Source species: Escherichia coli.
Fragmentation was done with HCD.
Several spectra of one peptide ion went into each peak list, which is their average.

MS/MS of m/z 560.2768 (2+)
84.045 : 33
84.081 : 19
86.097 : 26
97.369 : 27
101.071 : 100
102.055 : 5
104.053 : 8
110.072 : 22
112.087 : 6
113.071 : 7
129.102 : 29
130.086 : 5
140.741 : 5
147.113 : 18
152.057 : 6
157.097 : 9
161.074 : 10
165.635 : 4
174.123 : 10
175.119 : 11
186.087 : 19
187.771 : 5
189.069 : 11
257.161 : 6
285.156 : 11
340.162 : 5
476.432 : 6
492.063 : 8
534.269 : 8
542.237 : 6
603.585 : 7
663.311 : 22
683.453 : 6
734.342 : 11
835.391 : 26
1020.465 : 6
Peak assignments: immonium E-H2O = 84.045 | immonium K-NH3 = 84.081 | immonium Q = 101.071 | immonium E = 102.055 | immonium M = 104.053 | a2 = 129.102 | y1-NH3 = 130.086 | y1 = 147.113 | b2 = 157.097 | a3 = 257.161 | b3 = 285.156 | y5 = 534.269 | y6 = 663.311 | y7 = 734.342 | y8 = 835.391 | y10 = 1020.465
Shortlist:
1) VGQTAEGAQMK (very strong, 99%)
Share of listed intensity explained: 61%
Bonds covered: 7 of 10
Organism: Escherichia coli
Residues the ladder does not order: G7-M10